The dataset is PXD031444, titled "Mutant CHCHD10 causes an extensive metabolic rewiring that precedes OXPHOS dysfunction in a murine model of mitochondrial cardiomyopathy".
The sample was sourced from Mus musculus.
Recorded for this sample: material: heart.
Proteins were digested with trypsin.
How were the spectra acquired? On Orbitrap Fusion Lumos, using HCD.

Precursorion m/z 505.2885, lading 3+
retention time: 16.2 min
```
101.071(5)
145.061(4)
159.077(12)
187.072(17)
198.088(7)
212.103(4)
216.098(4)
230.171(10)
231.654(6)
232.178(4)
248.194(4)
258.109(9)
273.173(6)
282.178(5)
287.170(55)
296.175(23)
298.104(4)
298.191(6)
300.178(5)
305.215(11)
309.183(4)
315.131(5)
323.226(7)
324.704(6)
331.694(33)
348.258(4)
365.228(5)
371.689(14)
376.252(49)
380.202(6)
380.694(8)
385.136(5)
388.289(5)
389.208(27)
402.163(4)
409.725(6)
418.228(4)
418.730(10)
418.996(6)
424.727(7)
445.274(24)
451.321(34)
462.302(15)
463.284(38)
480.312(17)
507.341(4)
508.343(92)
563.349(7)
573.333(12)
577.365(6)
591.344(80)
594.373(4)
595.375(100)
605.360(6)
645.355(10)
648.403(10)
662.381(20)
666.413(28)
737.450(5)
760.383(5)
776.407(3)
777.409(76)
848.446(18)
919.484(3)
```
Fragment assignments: 451.321 (y1), 595.375 (y3), 298.191 (y3++), 666.413 (y4), 848.446 (b4), 919.484 (b5), 577.365 (y3-H2O), 648.403 (y4-H2O), 324.704 (y4-H2O++), 198.088 (AGS-H2O internal), 216.098 (AGS internal), 305.215 (whole tag)
Assignment: (tmtpro)-EDLWAGSK(tmtpro), 0.90
PTMs: a TMTpro tag on the N-terminus and a TMTpro tag on K8
Chemical formula: C56[13C]14H110N12[15N]4O20
Error: +0.2 ppm
Intensity explained: 22%
Cleavages seen: 3 of 7
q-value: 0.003
Protein's organism: Mus musculus
Order not fixed by the main ion series: E1-W4, G6-S7